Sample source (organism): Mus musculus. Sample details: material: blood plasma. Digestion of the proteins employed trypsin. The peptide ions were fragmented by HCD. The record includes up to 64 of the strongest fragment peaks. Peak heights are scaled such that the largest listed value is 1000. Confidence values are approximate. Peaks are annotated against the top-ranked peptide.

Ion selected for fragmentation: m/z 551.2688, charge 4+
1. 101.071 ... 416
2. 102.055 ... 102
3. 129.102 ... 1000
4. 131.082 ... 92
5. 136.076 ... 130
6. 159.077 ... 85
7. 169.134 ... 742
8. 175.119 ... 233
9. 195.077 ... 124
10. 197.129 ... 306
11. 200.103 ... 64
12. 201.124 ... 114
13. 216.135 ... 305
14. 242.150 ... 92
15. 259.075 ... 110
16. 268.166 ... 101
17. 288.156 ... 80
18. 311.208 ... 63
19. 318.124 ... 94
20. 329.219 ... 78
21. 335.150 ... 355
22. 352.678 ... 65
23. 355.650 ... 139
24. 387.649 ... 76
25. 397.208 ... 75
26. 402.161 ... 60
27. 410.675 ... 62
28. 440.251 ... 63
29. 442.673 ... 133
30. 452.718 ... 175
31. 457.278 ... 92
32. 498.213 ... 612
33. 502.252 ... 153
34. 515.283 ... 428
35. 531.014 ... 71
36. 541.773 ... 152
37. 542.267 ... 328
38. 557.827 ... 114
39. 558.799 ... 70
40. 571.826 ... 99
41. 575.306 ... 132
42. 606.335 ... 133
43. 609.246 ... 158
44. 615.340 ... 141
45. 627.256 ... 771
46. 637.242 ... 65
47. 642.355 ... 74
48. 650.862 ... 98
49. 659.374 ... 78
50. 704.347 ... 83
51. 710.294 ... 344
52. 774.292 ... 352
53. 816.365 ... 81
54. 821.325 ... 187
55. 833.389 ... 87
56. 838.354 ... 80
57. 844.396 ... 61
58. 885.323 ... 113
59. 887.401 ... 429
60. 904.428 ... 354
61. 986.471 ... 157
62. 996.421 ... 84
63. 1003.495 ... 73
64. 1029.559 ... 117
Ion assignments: immonium Q (101.07); immonium E (102.06); immonium Y (136.08); y1 (175.12); b2 (216.14); b3-18 (311.21); y2-17 (318.12); b3 (329.22); y2 (335.15); y5-64(2+) (355.65); y5(2+) (387.65); b4-17 (440.25); y6-18(2+) (442.67); b4 (457.28); y3 (498.21); b9(2+) (515.28); b10(2+) (571.83); b11-18(2+) (606.34); y4-18 (609.25); b11(2+) (615.34); y4 (627.26); b12(2+) (650.86); y5-64 (710.29); y5 (774.29); y6-64 (838.35); y6-17 (885.32); y8-64 (996.42); b9 (1029.56)
Possible sequences:
1. SKIQKLESDISAQM(ox)EYC(cam)R: 98%
Chemical formula: C91H152N26O33S2 | Calculated mass: 2201.0457 Da | Precursor error: +0.2 ppm | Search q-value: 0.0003 | Species: Mus musculus | Measured neutral mass: 2201.046 Da | Residues the ladder does not order: S1-K2, K5-D9